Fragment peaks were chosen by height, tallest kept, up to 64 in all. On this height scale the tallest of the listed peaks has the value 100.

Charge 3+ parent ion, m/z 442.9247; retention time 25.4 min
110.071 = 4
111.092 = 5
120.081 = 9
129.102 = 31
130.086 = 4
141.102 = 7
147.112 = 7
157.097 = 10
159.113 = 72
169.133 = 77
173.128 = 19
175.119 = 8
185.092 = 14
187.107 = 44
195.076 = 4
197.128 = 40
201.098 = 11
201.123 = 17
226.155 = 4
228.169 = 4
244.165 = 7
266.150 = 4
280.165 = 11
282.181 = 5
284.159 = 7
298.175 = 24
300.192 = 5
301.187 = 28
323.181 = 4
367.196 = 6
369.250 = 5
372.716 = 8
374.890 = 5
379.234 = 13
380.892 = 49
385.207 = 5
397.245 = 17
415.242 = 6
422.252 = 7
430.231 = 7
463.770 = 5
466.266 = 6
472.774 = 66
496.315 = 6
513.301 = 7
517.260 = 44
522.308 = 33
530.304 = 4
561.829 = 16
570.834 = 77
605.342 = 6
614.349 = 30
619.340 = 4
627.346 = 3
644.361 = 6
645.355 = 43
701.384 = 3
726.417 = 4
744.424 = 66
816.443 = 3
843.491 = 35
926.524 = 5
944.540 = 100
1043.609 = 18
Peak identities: 129.102 y1-18 | 130.086 y1-17 | 147.112 y1 | 157.097 SP-28 internal | 159.113 a2 | 169.133 PV-28 internal | 173.128 VT-28 internal | 185.092 SP internal | 187.107 b2 | 197.128 PV internal | 201.123 VT internal | 226.155 y2-18 | 228.169 VK internal | 244.165 y2 | 266.150 b3-18 | 280.165 PVT-18 internal | 282.181 VTV-18 internal | 284.159 b3 | 298.175 PVT internal | 300.192 VTV internal | 301.187 y3 | 323.181 y6^2+ | 372.716 y7^2+ | 380.892 y11^3+ | 385.207 SPVT internal | 397.245 b8-17^2+ | 422.252 y8^2+ | 430.231 y4 | 463.770 y9-18^2+ | 466.266 b5-18 | 472.774 y9^2+ | 496.315 PVTVV internal | 513.301 y10-18^2+ | 517.260 y5 | 522.308 y10^2+ | 561.829 y11-18^2+ | 570.834 y11^2+ | 605.342 y12-18^2+ | 614.349 y12^2+ | 627.346 y6-18 | 645.355 y6 | 726.417 y7-18 | 744.424 y7 | 843.491 y8 | 926.524 y9-18 | 944.540 y9 | 1043.609 y10
Proposed peptide: VSPVTVVKSEGPK (very strong, 99%)
Modifications: none
Elemental formula: C59H103N15O19
Calculated mass: 1325.7555 Da
Precursor error: -2.4 ppm
Explained intensity: 91%
Precursor neutral mass: 1325.752 Da

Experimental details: Conditions of this sample: run type: standard. Fragmented using HCD. Sample: chemically synthesised peptides.